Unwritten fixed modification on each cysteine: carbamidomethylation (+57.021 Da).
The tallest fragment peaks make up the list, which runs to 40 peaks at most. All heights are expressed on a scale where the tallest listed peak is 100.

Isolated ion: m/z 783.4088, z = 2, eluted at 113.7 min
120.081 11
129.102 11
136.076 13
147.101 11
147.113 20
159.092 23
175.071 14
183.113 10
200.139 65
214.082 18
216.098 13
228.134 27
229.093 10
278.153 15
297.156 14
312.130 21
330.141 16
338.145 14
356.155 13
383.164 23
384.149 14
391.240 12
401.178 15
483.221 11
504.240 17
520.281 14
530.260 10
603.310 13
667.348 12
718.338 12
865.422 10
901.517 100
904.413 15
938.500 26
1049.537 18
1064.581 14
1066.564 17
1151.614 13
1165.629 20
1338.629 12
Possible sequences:
#1 GGNTAVQGTLFEIMK: 0.99
Mods: none; Molecular formula: C68H112N18O22S; Calculated monoisotopic mass: 1564.7919 Da; Mass error: +7.1 ppm; Backbone bonds with an ion: 10 of 14; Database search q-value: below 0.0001; Protein: MIR domain-containing protein (CHLRE_16g665450v5, A0A2K3CTW4); Taxon: Chlamydomonas reinhardtii; Order taken from the database: G1-N3, G8-L10
Matched peaks:
y8: 938.500
b5-H2O: 383.164
b4-H2O: 312.130
y10: 1165.629
y1: 147.113
y9-NH3: 1049.537
y9: 1066.564
b4: 330.141
y2: 278.153
b5: 401.178
b5-NH3: 384.149
y4: 520.281
y5: 667.348
y3: 391.240
y1-H2O: 129.102
b6-NH3: 483.221
F immonium: 120.081
b3: 229.093

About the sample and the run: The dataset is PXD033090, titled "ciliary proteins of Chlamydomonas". The biological source of the sample is Chlamydomonas reinhardtii. The sample: strain: 21gr (CC-1690, mt+); genotype: wild type; material: cilia. Proteins were proteolysed with trypsin. Fragmentation was carried out by HCD, with Q Exactive HF as the instrument.